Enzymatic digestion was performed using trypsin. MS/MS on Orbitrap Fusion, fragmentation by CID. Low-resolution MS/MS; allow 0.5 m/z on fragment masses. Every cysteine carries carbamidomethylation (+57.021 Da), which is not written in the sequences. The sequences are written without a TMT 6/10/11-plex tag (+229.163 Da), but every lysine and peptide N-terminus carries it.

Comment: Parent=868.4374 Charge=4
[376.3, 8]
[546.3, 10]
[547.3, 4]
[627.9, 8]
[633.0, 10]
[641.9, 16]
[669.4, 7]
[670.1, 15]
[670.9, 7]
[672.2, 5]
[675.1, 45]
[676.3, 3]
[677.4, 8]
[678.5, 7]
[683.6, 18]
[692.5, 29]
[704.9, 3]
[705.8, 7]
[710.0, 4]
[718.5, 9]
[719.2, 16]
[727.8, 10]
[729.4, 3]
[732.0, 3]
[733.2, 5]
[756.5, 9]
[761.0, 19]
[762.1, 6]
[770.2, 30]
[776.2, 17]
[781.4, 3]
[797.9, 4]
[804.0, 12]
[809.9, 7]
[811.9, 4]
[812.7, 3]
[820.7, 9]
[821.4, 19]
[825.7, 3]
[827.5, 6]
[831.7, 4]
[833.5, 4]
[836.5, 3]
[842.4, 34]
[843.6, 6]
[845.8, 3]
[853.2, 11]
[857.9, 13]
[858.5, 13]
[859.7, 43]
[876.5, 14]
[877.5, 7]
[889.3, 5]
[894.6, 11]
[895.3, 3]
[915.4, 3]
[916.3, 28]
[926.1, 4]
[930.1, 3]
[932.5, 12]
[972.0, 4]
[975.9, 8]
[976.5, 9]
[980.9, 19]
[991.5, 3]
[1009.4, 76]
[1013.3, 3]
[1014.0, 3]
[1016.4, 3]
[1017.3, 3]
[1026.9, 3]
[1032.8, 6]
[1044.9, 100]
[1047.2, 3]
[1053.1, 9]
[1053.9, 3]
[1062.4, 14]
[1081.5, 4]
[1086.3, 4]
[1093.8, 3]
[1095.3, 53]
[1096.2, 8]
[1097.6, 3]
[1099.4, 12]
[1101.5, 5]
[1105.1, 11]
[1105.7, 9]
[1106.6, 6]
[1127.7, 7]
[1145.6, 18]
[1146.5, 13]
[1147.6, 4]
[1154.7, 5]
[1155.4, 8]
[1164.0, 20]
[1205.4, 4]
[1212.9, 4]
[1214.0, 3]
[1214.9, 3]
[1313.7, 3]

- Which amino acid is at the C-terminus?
  The residue is lysine (K).

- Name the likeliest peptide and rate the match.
  GEQQGEWTHTAGEFYGDKDAQMGIK [secure]

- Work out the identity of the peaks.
  y1 376.3
y3 546.3
y3 M+1 547.3
b9^2 641.9
y8^2 675.1
y4 677.4
b10^2 692.5
b11^2 727.8
b5 729.4
b12^2 756.5
y10^2 761.0
y17^3 776.2
y11^2 842.4
b6 858.5
y6 876.5
y6 M+1 877.5
b14^2 894.6
y12^2 916.3
b21^3 932.5
y13^2 980.9
y7 991.5
y14^2 1009.4
y15^2 1044.9
b17-H2O^2 1053.1
b17^2 or y24^3 1062.4
y16^2 1095.3
b8 1145.6
b8 M+1 1146.5
y17^2 1164.0

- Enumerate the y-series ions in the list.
  y1, y3, y4, y6, y7, y8, y10, y11, y12, y13, y14, y15, y16 and y17.

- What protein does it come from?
  Calnexin 1 (PAPYR_8154, A0ABQ8UFE8), residues 81 to 105.

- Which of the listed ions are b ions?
  b5, b6, b8, b9, b10, b11, b12, b14 and b21.